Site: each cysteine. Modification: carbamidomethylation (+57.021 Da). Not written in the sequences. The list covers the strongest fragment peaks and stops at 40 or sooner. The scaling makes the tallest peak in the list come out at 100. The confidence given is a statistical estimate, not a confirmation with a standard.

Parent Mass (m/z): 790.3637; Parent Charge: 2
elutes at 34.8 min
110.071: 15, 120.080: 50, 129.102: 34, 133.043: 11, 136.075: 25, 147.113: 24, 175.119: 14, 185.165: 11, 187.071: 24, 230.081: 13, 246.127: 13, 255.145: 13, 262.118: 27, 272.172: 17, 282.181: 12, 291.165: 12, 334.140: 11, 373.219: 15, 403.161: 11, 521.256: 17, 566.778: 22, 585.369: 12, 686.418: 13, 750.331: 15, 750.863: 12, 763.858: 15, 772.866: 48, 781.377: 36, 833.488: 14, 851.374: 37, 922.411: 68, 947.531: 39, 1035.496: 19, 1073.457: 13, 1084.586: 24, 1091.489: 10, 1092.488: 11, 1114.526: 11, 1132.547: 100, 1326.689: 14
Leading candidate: GEFNPLATNDTESGK (moderate)
Measured neutral mass: 1578.713 Da
Labelled peaks:
147.113: y1
291.165: y3
521.256: y5
750.331: y7
851.374: y8
922.411: y9
1035.496: y10
1132.547: y11
566.778: y11 2+
187.071: b2
334.140: b3
129.102: y1-H2O
262.118: int(FN)
282.181: int(PLA)
120.080: imm(F)

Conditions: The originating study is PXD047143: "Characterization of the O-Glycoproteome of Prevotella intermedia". Species: Prevotella intermedia ATCC 25611 = DSM 20706. Conditions of this sample: strain: ATCC 25611. Protease for the digest: trypsin. MS used: Orbitrap Fusion Lumos.